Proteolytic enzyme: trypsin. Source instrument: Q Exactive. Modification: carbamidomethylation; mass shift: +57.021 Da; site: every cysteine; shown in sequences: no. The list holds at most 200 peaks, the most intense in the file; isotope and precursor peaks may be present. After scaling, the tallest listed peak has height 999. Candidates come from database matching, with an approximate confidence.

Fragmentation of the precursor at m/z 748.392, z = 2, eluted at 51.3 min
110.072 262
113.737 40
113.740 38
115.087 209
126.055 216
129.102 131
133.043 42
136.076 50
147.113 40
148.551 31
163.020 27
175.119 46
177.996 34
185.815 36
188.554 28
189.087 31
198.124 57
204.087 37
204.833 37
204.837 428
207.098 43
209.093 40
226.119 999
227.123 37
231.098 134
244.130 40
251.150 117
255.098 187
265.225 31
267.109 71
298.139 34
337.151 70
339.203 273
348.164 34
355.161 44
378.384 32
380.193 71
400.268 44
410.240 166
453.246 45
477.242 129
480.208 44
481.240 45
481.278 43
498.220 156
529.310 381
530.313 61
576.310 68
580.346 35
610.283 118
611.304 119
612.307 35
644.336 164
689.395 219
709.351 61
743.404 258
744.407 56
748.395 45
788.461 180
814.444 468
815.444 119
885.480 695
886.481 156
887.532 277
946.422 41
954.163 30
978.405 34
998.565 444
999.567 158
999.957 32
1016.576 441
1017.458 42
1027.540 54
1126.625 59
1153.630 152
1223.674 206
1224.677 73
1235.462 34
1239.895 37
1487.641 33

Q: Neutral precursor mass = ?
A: 1494.769 Da, where the mass equals 2 times (m/z − 1.00728).

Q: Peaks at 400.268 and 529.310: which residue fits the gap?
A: It works out to 129.042, which fits glutamate (E) (residue mass 129.043).

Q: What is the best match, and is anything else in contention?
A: [Acetyl]-TEPQLAAVDERPK 99%

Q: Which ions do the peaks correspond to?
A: 129.102: y1-H2O | 147.113: y1 | 255.098: b2-H2O | 337.151: int(EPQ-H2O) | 339.203: int(PQL) | 355.161: int(EPQ) | 400.268: y3 | 410.240: int(PQLA) | 480.208: b4-H2O | 481.278: int(PQLAA) | 498.220: b4 | 529.310: y4 | 530.313: y4 isotope | 580.346: int(PQLAAV) | 611.304: b5 | 612.307: b5 isotope | 644.336: y5 | 743.404: y6 | 744.407: y6 isotope | 748.395: parent^2+ | 814.444: y7 | 815.444: y7 isotope | 885.480: y8 | 886.481: y8 isotope | 998.565: y9 | 999.567: y9 isotope | 1126.625: y10 | 1223.674: y11 | 1224.677: y11 isotope
Probably mixed in: TEIHEVVLVGGSTR [z=2] - 175.119: y1 | 231.098: b2 | 477.242: y5 | 481.240: b4 | 576.310: y6 | 610.283: b5 | 689.395: y7 | 709.351: b6 | 788.461: y8 | 887.532: y9 | 1016.576: y10 | 1153.630: y11